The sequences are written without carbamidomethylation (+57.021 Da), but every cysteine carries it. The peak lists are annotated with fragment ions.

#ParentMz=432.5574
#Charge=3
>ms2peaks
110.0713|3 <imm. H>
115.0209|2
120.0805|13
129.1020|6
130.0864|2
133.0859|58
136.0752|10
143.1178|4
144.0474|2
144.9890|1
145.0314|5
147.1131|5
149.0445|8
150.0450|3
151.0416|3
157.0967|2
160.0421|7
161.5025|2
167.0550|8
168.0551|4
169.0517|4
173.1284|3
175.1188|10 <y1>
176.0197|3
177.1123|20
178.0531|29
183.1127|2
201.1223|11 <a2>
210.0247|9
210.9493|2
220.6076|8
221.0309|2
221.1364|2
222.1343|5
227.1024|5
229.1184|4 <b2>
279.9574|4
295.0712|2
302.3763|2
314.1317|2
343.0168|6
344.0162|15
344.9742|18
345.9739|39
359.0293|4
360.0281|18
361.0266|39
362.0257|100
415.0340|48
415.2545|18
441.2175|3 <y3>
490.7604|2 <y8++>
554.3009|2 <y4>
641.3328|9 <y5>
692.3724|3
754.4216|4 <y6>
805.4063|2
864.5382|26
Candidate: LDSPELSLHER
Estimated confidence: high
PTMs: none | Molecular formula: C55H90N16O20 | Precursor error: -1.0 ppm | Cleavages seen: 7 of 10 | Residues whose order the peaks leave open: L1-D2, P4-E5, H9-E10

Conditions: Digest: trypsin. Mass spectrometer used: Orbitrap Fusion. Fragments with a clear isotope pattern were recalculated as singly charged ions.